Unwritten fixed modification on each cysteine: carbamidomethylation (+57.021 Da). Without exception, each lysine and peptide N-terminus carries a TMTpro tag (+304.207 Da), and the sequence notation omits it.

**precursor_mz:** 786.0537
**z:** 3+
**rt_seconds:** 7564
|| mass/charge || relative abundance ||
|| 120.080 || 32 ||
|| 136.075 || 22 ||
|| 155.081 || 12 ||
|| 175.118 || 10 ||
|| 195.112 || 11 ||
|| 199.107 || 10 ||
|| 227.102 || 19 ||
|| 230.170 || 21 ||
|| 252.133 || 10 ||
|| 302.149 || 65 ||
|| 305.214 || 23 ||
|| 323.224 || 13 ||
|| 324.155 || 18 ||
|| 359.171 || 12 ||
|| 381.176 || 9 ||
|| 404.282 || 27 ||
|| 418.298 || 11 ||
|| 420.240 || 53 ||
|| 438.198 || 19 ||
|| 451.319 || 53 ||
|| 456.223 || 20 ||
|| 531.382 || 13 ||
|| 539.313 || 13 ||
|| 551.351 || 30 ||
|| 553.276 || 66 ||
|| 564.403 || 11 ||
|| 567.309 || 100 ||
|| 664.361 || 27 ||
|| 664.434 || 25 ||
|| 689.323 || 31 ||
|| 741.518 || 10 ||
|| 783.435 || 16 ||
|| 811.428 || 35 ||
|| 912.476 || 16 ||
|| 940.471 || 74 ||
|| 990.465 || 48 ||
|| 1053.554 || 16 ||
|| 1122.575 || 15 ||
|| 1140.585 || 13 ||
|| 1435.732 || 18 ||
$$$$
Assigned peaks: 302.149 y2, 359.171 y3, 456.223 y4, 553.276 y5, 990.465 y10, 420.240 b1, 567.309 b2, 664.361 b3, 811.428 b4, 940.471 b5, 1053.554 b6, 1140.585 b7, 1122.575 b7-H2O, 539.313 a2, 783.435 a4, 912.476 a5, 155.081 GP internal, 195.112 PP internal, 199.107 PE-CO internal, 227.102 PE internal, 252.133 GPP internal, 324.155 PEP internal, 381.176 PPEG internal, 438.198 PPEGG internal, 120.080 immonium F, 305.214 cleaved tag
Proposed peptide: DFPFELSPEPPEGGPPGPW
Confidence: 99%
Molecular formula: C106[13C]7H155N21[15N]2O32 | Explained intensity: 72% | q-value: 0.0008 | From protein: N-terminal kinase-like protein (Scyl1, Q9EQC5) | Residues: 11-29 | Measured neutral mass: 2355.139 Da | Termini: one end was not made by the enzyme

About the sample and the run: The sample was taken from Mus musculus. Sample details: material: chondrocytes; extract: total protein (unenriched); fraction: 09. The proteins were cleaved with trypsin. The mass spectrometer was Orbitrap Fusion Lumos.